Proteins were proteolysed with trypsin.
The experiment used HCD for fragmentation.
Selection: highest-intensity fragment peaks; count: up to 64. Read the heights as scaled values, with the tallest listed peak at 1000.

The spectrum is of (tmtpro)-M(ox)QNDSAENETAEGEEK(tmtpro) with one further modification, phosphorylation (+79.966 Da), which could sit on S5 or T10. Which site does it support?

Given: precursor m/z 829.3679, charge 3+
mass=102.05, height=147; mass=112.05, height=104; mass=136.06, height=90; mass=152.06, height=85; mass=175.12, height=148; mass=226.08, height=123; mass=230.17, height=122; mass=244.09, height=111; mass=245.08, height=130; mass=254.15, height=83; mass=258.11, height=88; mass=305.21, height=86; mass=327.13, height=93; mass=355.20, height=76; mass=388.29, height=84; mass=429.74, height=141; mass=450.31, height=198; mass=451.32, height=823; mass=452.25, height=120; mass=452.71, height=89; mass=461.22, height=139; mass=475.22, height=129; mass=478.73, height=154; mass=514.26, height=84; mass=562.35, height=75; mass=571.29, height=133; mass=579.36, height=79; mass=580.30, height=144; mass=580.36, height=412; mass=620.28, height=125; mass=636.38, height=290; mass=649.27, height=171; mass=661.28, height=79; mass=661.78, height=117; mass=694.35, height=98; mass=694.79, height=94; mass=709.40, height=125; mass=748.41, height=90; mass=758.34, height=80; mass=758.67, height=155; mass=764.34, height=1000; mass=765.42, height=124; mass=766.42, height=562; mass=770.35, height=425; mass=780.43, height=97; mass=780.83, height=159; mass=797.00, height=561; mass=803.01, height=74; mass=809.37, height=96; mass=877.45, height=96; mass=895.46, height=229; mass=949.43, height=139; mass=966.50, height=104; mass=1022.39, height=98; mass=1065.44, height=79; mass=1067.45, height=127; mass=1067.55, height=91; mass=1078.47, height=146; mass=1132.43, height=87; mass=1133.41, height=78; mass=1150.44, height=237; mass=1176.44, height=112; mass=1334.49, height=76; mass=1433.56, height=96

S5 accounts for y7 at 1067.55 and b7 at 1176.44, which T10 cannot do. The modification is assigned to S5: (tmtpro)-M(ox)QNDS(ph)AENETAEGEEK(tmtpro).

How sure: 0.99
Fragment assignments:
y1 451.32
y2 580.36
y3 709.40
y4 766.42
y5 895.46
y6 966.50
y7 1067.55
b1 452.25
b2 580.30
b3 694.35
b4 809.37
b7 1176.44
y2-H2O 562.35
y4-H2O 748.41
y5-H2O 877.45
b6-H3PO4 949.43
b7-H3PO4 1078.47
AEG internal 258.11
immonium E 102.05
whole tag 305.21